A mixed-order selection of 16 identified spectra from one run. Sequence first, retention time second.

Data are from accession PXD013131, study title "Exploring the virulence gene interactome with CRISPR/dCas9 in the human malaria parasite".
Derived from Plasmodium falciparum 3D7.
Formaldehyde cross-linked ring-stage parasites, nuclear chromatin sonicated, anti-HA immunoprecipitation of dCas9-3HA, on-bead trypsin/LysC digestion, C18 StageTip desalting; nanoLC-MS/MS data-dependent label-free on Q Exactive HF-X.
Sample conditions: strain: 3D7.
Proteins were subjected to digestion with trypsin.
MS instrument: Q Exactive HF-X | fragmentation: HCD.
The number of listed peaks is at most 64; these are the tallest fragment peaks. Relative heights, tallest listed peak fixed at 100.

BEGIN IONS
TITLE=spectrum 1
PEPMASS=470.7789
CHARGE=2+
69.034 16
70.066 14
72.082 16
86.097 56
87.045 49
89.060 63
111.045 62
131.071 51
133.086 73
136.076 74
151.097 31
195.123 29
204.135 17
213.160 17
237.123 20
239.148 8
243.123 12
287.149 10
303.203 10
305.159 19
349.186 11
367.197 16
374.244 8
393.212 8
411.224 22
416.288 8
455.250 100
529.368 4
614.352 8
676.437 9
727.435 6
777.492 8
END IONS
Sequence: YTFLLVGK
Confidence: 99%
Peaks accounted for: 136.08 = imm Y, 86.10 = imm L/I, 237.12 = a2, 204.14 = y2, 72.08 = imm V, 303.20 = y3, 676.44 = y6, 374.24 = int(FLL), 416.29 = y4, 777.49 = y7, 529.37 = y5
Eluted at 64.0 min

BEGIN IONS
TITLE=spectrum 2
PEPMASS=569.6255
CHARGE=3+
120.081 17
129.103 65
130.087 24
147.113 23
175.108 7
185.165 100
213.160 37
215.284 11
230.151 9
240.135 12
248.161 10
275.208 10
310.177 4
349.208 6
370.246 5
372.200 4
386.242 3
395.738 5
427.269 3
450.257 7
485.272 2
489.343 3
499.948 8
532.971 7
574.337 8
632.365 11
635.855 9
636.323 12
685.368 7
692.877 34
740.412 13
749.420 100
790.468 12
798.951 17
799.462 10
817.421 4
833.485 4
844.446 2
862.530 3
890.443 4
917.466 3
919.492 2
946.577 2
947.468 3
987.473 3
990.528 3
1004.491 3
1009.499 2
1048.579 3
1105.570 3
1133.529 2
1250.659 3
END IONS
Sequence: KQIGFENEEDIEKK
Confidence: 99%
Peaks accounted for: 129.10 = y1-H2O, 130.09 = y1-NH3, 147.11 = y1, 120.08 = imm F, 240.14 = b2-NH3, 632.37 = y5, 275.21 = y2, 574.34 = b5, 685.37 = b6-H2O, 370.25 = b3, 890.44 = y7, 817.42 = b7, 372.20 = y6-H2O++, 1004.49 = y8, 427.27 = b4, 386.24 = y3-H2O, 987.47 = y8-NH3, 1133.53 = y9
Eluted at 29.6 min

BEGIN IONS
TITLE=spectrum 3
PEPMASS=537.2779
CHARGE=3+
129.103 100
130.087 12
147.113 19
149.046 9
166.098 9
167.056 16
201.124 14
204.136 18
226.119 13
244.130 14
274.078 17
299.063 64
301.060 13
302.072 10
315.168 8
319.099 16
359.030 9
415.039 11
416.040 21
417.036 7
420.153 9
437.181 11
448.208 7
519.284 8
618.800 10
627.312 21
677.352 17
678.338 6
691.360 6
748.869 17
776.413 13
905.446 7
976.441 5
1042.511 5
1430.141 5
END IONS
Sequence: IDKPNHEVTKDEGK
Confidence: 99%
Peaks accounted for: 129.10 = y1-H2O, 627.31 = y11++, 147.11 = y1, 204.14 = y2, 748.87 = y13++, 677.35 = y6, 201.12 = a2, 776.41 = y7, 130.09 = y1-NH3, 618.80 = y11-NH3++, 315.17 = y3-H2O, 905.45 = y8, 448.21 = y4, 691.36 = y12++, 1042.51 = y9
Eluted at 17.8 min

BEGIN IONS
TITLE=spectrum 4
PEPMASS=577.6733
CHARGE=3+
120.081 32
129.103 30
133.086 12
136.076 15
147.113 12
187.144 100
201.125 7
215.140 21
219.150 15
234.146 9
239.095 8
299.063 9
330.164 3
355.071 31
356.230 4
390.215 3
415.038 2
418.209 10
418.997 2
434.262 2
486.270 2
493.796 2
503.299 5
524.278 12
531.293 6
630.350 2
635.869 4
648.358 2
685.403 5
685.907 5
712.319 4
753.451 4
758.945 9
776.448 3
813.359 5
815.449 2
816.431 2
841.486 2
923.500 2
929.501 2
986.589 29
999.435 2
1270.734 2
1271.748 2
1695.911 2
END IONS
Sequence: TIFVGNIPIKDVSISK
Confidence: 99%
Peaks accounted for: 187.14 = a2, 120.08 = imm F, 129.10 = y1-H2O, 986.59 = y9, 215.14 = b2, 147.11 = y1, 418.21 = int(FVGN), 234.15 = y2, 758.95 = y14++, 201.13 = int(SI), 685.91 = y13++ 13C, 685.40 = y13++, 635.87 = y12++, 776.45 = y7, 434.26 = y4, 648.36 = y6, 493.80 = y9++, 630.35 = y6-H2O, 1271.75 = y12 13C, 1270.73 = y12
Eluted at 66.6 min

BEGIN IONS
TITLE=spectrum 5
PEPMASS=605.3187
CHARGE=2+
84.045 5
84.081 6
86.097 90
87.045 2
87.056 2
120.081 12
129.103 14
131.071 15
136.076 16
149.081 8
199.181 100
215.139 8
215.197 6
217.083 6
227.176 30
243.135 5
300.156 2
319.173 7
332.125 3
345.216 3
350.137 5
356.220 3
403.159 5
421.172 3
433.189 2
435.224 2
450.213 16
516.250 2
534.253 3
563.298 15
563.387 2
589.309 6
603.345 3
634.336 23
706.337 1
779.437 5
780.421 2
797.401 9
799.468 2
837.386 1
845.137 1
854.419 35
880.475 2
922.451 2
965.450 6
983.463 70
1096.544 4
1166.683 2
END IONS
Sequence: LIEGYAIMSGR
Confidence: 99%
Peaks accounted for: 199.18 = a2, 86.10 = imm L/I, 983.46 = y9, 854.42 = y8, 227.18 = b2, 634.34 = y6, 450.21 = y4, 136.08 = imm Y, 563.30 = y5, 797.40 = y7, 215.14 = int(IE-CO), 319.17 = y3, 965.45 = y9-H2O, 243.14 = int(IE), 350.14 = int(EGY), 84.05 = imm E-H2O, 1096.54 = y10, 332.13 = int(EGY-H2O), 421.17 = int(EGYA), 356.22 = b3, 300.16 = int(IEG), 433.19 = y4-NH3, 837.39 = y8-NH3
Eluted at 56.7 min

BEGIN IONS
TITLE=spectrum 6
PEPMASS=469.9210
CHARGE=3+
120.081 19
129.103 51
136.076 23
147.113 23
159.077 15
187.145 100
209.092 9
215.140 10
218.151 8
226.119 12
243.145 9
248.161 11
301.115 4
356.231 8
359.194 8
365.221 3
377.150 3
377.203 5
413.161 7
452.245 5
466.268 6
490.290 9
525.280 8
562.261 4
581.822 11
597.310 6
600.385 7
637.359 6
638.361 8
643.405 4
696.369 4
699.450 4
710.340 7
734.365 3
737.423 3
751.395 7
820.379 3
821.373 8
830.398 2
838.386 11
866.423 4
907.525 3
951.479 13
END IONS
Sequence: TINKIQEDTFAK
Confidence: 99%
Peaks accounted for: 187.15 = a2, 129.10 = y1-H2O, 147.11 = y1, 120.08 = imm F, 951.48 = y8, 838.39 = y7, 215.14 = b2, 243.15 = int(NK), 821.37 = y7-NH3, 218.15 = y2, 356.23 = int(INK), 710.34 = y6, 597.31 = y10++, 466.27 = y4, 365.22 = y3, 820.38 = y7-H2O
Eluted at 32.1 min

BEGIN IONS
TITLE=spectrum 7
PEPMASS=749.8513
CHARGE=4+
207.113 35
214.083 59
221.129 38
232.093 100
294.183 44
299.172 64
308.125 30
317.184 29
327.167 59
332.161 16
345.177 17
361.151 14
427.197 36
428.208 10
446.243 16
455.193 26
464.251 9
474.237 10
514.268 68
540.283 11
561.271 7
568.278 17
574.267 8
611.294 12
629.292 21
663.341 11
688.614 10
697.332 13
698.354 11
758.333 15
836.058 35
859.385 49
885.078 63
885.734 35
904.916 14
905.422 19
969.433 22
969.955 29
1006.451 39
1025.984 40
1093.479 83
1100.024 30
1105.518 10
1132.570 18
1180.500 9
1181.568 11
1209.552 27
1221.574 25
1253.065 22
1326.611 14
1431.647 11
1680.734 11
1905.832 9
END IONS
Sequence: SGSIFSGYFLEKENTDKSFTEDGYFK
Confidence: 99%
Peaks accounted for: 232.09 = b3, 1093.48 = y9, 514.27 = y4, 327.17 = b4-H2O, 214.08 = b3-H2O, 859.39 = y7, 294.18 = y2, 1025.98 = y17++, 1006.45 = y8, 308.13 = int(SGY), 317.18 = a4, 1209.55 = y20++, 455.19 = int(FSGY), 1221.57 = y10, 1253.07 = y21++, 969.43 = y16++, 629.29 = y5, 905.42 = y15++ 13C, 345.18 = b4, 758.33 = y6, 904.92 = y15++, 1326.61 = y22++, 611.29 = y10++, 1680.73 = y14, 474.24 = b5-H2O, 464.25 = int(KSFT), 561.27 = b6-H2O
Eluted at 71.4 min

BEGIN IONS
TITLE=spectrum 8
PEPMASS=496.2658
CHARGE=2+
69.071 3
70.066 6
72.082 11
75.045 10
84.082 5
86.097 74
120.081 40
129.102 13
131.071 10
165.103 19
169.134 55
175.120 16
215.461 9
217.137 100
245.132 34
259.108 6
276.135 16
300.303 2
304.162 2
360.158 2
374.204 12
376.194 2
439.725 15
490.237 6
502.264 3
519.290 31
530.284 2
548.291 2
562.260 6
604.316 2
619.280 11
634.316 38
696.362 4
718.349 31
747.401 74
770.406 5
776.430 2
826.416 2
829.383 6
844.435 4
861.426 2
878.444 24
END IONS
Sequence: IMLDSKER
Confidence: 99%
Peaks accounted for: 217.14 = a2, 747.40 = y6, 86.10 = imm L/I, 634.32 = y5, 245.13 = b2, 519.29 = y4, 878.44 = y7, 175.12 = y1, 439.73 = y7++, 374.20 = y6++, 84.08 = imm K-NH3, 502.26 = y4-NH3, 360.16 = int(MLD), 304.16 = y2
Likely interfering peptide: FQVENSNR, charge 2, m/z 497.24; its peaks: 276.14 = b2, 376.19 = y3, 490.24 = y4, 619.28 = y5, 718.35 = y6
Eluted at 24.0 min

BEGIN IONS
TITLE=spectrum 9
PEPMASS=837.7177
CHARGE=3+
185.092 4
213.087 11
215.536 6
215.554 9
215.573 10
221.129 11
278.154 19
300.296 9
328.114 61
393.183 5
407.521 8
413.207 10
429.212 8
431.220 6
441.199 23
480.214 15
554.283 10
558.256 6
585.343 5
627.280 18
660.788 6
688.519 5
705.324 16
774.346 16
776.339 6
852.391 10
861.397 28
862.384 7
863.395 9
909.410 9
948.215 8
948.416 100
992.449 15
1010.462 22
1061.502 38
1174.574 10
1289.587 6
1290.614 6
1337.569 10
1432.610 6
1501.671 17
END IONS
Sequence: NGKEEFFGTPDDLISSFFSDMK
Confidence: 99%
Peaks accounted for: 948.42 = y8, 328.11 = int(PDD), 1061.50 = y9, 861.40 = y7, 441.20 = int(PDDL), 1010.46 = b9, 278.15 = y2, 627.28 = y5, 1501.67 = y13, 705.32 = b6, 774.35 = y6, 480.21 = y4, 992.45 = b9-H2O, 213.09 = int(PD), 1337.57 = b12, 1174.57 = y10, 852.39 = b7, 554.28 = int(PDDLI), 909.41 = b8, 429.21 = b4, 558.26 = b5, 1289.59 = y11, 393.18 = y3, 185.09 = int(PD-CO)
Eluted at 101.5 min

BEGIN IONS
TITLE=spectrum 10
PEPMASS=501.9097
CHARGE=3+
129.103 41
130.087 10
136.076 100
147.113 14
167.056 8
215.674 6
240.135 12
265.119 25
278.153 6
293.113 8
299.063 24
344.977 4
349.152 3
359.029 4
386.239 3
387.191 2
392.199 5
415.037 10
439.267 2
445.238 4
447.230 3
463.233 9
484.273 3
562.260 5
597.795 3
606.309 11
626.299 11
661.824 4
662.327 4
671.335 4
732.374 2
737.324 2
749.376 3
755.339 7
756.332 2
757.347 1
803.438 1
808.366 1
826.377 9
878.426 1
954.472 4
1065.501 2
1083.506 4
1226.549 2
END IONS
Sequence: YEKEKAEYANMK
Confidence: 99%
Peaks accounted for: 136.08 = imm Y, 129.10 = y1-H2O, 265.12 = a2, 147.11 = y1, 626.30 = y5, 606.31 = y10++, 130.09 = y1-NH3, 463.23 = y4, 826.38 = y7, 293.11 = b2, 755.34 = y6, 278.15 = y2, 392.20 = y3, 662.33 = y11-H2O++ 13C, 1083.51 = y9, 954.47 = y8, 661.82 = y11-H2O++, 597.80 = y10-NH3++, 349.15 = int(YAN), 749.38 = b6, 386.24 = int(KEK), 387.19 = int(EKE), 1065.50 = y9-H2O, 737.32 = y6-H2O, 808.37 = y7-H2O, 878.43 = b7
Eluted at 20.3 min

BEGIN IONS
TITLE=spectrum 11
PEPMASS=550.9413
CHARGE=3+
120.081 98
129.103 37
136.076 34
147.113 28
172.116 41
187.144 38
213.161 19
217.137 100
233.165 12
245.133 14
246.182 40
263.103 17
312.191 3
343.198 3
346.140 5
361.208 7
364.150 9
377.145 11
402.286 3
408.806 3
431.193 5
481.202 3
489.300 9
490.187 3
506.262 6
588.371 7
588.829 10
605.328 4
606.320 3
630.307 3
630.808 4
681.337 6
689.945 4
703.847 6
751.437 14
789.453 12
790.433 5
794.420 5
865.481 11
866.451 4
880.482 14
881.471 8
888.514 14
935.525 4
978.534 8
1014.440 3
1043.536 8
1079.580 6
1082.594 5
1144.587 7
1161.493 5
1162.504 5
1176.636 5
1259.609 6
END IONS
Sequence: MLFDTYEYVKDVK
Confidence: 99%
Peaks accounted for: 217.14 = a2, 120.08 = imm F, 246.18 = y2, 129.10 = y1-H2O, 136.08 = imm Y, 147.11 = y1, 263.10 = int(FD), 245.13 = b2, 880.48 = y7, 751.44 = y6, 364.15 = int(FDT), 489.30 = y4, 1043.54 = y8, 1144.59 = y9, 361.21 = y3, 588.37 = y5, 506.26 = int(YVKD), 703.85 = y11++, 1259.61 = y10, 1162.50 = b9, 346.14 = int(FDT-H2O), 630.81 = y10++ 13C, 343.20 = y3-H2O, 630.31 = y10++
Eluted at 64.5 min

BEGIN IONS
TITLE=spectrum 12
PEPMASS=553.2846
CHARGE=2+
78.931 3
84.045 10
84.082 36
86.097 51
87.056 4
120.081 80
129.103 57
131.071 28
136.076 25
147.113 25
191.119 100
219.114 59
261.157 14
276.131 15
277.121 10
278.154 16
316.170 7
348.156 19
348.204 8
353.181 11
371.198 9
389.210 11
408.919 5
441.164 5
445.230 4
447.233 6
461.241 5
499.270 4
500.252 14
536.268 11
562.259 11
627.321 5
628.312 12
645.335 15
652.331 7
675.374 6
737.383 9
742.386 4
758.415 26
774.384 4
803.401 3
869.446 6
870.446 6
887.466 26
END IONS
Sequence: AFELQQQNK
Confidence: 99%
Peaks accounted for: 191.12 = a2, 120.08 = imm F, 219.11 = b2, 129.10 = y1-H2O, 86.10 = imm L/I, 84.08 = imm K-NH3, 887.47 = y7, 758.42 = y6, 147.11 = y1, 348.16 = b3, 645.34 = y5, 500.25 = y4-NH3, 261.16 = y2, 628.31 = y5-NH3, 389.21 = y3, 84.05 = imm E-H2O, 277.12 = int(FE), 371.20 = y6-NH3++, 870.45 = y7-NH3, 869.45 = y7-H2O, 461.24 = b4, 87.06 = imm N
Eluted at 31.2 min

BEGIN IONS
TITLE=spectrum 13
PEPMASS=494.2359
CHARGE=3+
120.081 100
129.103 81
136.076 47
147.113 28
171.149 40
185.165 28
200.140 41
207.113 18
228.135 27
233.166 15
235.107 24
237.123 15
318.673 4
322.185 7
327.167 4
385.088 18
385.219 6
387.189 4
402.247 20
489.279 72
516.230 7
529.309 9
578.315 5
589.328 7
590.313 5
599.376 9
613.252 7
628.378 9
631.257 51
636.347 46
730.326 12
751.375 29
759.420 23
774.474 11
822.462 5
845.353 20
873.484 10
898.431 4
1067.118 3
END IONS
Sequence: KEEEDVDFSNLR
Confidence: 99%
Peaks accounted for: 120.08 = imm F, 489.28 = y4, 631.26 = b5, 636.35 = y5, 200.14 = int(NL-CO), 751.38 = y6, 228.14 = int(NL), 235.11 = int(FS), 845.35 = b7, 402.25 = y3, 207.11 = int(FS-CO), 730.33 = b6, 613.25 = b5-H2O, 516.23 = b4, 385.22 = y3-NH3, 387.19 = b3
Eluted at 41.7 min

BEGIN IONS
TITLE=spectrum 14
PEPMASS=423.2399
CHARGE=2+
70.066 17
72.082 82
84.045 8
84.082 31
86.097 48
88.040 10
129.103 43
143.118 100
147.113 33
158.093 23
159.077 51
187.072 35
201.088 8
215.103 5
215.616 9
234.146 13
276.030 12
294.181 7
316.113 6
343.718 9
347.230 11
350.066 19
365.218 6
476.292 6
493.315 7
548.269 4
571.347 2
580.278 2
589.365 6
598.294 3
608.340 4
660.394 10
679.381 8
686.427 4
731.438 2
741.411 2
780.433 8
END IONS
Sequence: NAAEILSK
Confidence: 99%
Peaks accounted for: 86.10 = imm L/I, 129.10 = y1-H2O, 147.11 = y1, 84.08 = imm K-NH3, 158.09 = a2, 234.15 = y2, 347.23 = y3, 660.39 = y6, 84.05 = imm E-H2O, 589.37 = y5, 731.44 = y7, 571.35 = y5-H2O
Eluted at 29.9 min

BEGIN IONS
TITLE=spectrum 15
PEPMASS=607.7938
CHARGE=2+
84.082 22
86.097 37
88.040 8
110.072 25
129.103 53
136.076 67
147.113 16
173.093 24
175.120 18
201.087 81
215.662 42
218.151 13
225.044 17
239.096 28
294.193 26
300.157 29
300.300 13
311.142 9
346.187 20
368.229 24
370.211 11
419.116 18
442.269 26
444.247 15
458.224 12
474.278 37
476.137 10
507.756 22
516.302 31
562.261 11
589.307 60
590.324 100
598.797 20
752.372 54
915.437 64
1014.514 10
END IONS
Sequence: EAVYYDKGNR
Confidence: 99%
Peaks accounted for: 201.09 = b2, 136.08 = imm Y, 915.44 = y7, 589.31 = y5, 752.37 = y6, 474.28 = y4, 300.16 = b3, 173.09 = a2, 84.08 = imm K-NH3, 507.76 = y8++, 598.80 = parent-H2O++, 346.19 = y3, 175.12 = y1, 458.22 = y7++, 1014.51 = y8, 88.04 = imm D
Eluted at 21.4 min

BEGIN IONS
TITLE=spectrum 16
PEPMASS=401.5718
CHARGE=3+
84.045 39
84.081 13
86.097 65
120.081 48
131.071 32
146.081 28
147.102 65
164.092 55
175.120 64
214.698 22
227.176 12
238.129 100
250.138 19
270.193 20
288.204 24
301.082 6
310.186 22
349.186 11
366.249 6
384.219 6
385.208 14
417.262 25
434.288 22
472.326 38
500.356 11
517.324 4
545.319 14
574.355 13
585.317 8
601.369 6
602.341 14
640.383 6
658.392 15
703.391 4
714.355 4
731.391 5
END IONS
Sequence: RIFQGEALLR
Confidence: 99%
Peaks accounted for: 86.10 = imm L/I, 175.12 = y1, 120.08 = imm F, 84.05 = imm E-H2O, 472.33 = y4, 417.26 = b3, 288.20 = y2, 270.19 = b2, 658.39 = y6, 602.34 = b5, 545.32 = b4, 227.18 = int(LL), 585.32 = b5-NH3, 601.37 = y5, 640.38 = y6-H2O, 731.39 = b6, 714.36 = b6-NH3, 703.39 = a6, 517.32 = a4
Eluted at 44.3 min